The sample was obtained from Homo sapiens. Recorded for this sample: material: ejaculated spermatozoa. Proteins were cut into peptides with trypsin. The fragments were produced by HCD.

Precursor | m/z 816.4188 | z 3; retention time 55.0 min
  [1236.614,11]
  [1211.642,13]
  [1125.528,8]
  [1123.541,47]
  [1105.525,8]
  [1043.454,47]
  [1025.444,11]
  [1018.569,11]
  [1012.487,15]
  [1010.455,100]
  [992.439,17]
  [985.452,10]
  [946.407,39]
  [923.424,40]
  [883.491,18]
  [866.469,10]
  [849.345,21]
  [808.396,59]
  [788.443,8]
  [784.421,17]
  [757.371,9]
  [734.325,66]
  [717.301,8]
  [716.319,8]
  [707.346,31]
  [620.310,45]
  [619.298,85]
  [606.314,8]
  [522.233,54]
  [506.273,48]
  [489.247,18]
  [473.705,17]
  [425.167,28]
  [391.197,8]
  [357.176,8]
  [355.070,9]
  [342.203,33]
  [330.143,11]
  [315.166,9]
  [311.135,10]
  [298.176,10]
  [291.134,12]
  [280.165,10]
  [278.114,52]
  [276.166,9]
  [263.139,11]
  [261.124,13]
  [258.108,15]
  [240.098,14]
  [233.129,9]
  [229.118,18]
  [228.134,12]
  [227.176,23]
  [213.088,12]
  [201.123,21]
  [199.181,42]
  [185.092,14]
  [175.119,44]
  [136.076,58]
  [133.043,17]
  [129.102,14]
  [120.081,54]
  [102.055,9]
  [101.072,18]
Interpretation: ILDINSQVQ[Deamidated]QALLSDTSNPAYR
Probability correct: 0.50
Other possibilities: ILDINSQVQQ[Deamidated]ALLSDTSNPAYR [0.50]
From protein: Sperm equatorial segment protein 1 (SPESP1, Q6UW49) | Precursor neutral mass: 2446.235 Da
Peak assignments (best match):
* 175.119 = y1
* 506.273 = y4
* 620.310 = y5
* 707.346 = y6
* 808.396 = y7
* 923.424 = y8
* 1010.455 = y9
* 1123.541 = y10
* 1236.614 = y11
* 227.176 = b2
* 342.203 = b3
* 784.421 = b7
* 883.491 = b8
* 489.247 = y4-NH3
* 992.439 = y9-H2O
* 1105.525 = y10-H2O
* 866.469 = b8-NH3
* 199.181 = a2
* 201.123 = internal LS
* 228.134 = internal IN
* 229.118 = internal LD
* 258.108 = internal Q[Deamidated]Q
* 315.166 = internal INS
* 330.143 = internal NSQ
* 357.176 = internal QVQ[Deamidated]
* 101.072 = Imm-Q
* 136.076 = Imm-Y